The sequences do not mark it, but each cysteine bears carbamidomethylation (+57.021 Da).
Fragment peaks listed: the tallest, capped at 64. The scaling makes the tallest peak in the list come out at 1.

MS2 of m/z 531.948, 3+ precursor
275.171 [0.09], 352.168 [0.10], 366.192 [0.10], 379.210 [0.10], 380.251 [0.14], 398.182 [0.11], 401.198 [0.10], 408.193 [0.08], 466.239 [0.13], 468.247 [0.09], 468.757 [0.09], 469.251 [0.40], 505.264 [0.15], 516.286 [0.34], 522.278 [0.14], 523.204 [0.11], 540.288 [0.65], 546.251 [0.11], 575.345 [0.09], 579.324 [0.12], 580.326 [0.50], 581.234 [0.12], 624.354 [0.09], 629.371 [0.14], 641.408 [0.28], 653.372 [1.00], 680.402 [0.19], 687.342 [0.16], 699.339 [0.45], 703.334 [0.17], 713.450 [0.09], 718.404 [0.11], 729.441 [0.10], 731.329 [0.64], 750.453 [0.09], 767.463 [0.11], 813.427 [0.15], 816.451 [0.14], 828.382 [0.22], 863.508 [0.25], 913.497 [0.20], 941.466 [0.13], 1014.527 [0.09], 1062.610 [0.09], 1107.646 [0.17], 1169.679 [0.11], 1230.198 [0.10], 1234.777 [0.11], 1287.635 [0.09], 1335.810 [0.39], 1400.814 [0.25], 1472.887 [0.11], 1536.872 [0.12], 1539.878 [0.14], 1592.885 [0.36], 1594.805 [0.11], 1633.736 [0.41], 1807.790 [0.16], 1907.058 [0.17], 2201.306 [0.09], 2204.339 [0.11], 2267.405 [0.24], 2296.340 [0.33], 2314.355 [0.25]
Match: PHYFWPLLAGHQK
Conf.: 99%
Alternative assignments: nothing close
Modified residues: none
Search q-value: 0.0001
Precursor neutral mass: 1592.822 Da
Ions assigned: 653.372 [y6], 540.288 [y5], 731.329 [b5], 469.251 [y4], 863.508 [y8], 828.382 [b6], 703.334 [a5], 941.466 [b7], 398.182 [b3], 379.210 [int LAGH], 275.171 [y2]

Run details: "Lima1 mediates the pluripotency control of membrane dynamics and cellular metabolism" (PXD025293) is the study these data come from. The biological material was derived from Mus musculus. Sample conditions: treatment: proximity-dependent biotinylation of Lima1 interactors; extract: anti-biotin antibody enrichment of biotinylated peptides. The digesting enzyme was trypsin. Which instrument? timsTOF Pro. These are deconvoluted peaks, so an ion of higher charge, the precursor included, can appear at its 1+ m/z.